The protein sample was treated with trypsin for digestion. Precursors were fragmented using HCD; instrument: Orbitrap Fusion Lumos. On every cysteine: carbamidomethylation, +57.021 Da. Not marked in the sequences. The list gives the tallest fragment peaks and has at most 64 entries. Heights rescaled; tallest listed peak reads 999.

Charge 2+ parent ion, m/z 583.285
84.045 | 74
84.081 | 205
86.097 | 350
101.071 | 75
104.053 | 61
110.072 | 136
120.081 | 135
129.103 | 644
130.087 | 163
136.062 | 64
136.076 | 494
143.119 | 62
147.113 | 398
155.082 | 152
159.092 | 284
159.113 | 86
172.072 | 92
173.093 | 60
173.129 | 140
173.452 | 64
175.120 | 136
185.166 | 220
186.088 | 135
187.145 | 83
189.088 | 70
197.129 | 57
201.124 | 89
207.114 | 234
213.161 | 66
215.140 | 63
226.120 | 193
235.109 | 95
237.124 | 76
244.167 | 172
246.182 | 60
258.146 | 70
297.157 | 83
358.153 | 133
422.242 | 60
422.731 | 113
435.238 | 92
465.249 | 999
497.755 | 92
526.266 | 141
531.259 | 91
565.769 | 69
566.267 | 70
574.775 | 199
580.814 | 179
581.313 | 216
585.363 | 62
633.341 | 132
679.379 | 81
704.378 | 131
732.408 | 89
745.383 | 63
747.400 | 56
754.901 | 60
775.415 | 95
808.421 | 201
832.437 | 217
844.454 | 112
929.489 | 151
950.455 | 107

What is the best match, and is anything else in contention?
NGWEEKFQK
Certainty: almost certain

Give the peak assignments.
147.113,y1
422.242,y3
679.379,y5
808.421,y6
497.755,y7^2
526.266,y8^2
172.072,b2
358.153,b3
129.103,y1-H2O
130.087,y1-NH3
258.146,y2-NH3
574.775,precursor-NH3^2
84.045,Imm-E-H2O
84.081,Imm-K-NH3
101.071,Imm-Q
120.081,Imm-F
159.092,Imm-W

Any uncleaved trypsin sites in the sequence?
Missed after K6; count 1.